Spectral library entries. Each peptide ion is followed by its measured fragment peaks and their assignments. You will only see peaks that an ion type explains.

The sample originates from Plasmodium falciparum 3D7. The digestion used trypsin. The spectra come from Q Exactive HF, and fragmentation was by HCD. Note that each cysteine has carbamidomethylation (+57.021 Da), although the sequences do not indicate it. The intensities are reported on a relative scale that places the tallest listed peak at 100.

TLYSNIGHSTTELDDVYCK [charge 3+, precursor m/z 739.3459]
171.112, Intensität 8 "int. IG"
187.144, Intensität 100 "a2"
195.087, Intensität 4 "int. GH"
202.082, Intensität 3 "int. SN"
215.139, Intensität 16 "b2"
289.132, Intensität 4 "y2-H2O"
307.143, Intensität 27 "y2"
324.100, Intensität 4 "int. YC"
347.134, Intensität 3 "int. YSN-H2O"
365.146, Intensität 5 "int. YSN"
470.205, Intensität 17 "y3"
569.276, Intensität 7 "y4"
684.301, Intensität 5 "y5"
799.327, Intensität 6 "y6"
912.413, Intensität 5 "y7"
1041.458, Intensität 3 "y8"
1243.546, Intensität 4 "y10"
1330.579, Intensität 8 "y11"
1524.661, Intensität 4 "y13"
Certainty: very high